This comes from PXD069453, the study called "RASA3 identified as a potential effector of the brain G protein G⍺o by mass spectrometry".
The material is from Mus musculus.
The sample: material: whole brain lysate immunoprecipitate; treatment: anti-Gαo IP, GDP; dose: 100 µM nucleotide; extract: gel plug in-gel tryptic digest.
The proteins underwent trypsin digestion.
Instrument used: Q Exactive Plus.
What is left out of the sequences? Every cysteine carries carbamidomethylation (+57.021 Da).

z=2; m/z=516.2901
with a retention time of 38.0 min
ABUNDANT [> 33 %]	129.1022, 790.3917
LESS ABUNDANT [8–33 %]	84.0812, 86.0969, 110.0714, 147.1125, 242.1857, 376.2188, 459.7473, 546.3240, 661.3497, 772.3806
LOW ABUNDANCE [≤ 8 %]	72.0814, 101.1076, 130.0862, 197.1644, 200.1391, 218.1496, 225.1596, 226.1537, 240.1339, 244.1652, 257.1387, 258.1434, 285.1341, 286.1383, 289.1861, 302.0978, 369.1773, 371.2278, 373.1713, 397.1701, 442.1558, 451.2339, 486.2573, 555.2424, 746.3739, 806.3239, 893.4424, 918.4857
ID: LKEDGISAAK
Match confidence: 99%
Other possibilities: nothing close
Chemical formula: C44H78N12O16; Calculated mass: 1030.5659 Da; Matched intensity: 87%; Backbone bonds with an ion: 8 of 9; Protein match: Guanine nucleotide-binding protein G(o) subunit alpha (Gnao1, P18872); Protein positions: 23-32; Protein's organism: Mus musculus; Measured neutral mass: 1030.566 Da; Specificity: one end was not made by the enzyme
Fragment matches: 147.11: y1, 218.15: y2, 289.19: y3, 376.22: y4, 546.32: y6, 661.35: y7, 790.39: y8, 918.49: y9, 459.75: y9^2, 242.19: b2, 371.23: b3, 486.26: b4, 129.10: y1-H2O, 130.09: y1-NH3, 200.14: y2-H2O, 772.38: y8-H2O, 451.23: y9-NH3^2, 225.16: b2-NH3, 240.13: internal-KE-H2O, 258.14: internal-KE, 286.14: internal-DGI, 302.10: internal-EDG, 373.17: internal-KED, 84.08: Imm-K-NH3, 86.10: Imm-L/I, 101.11: Imm-K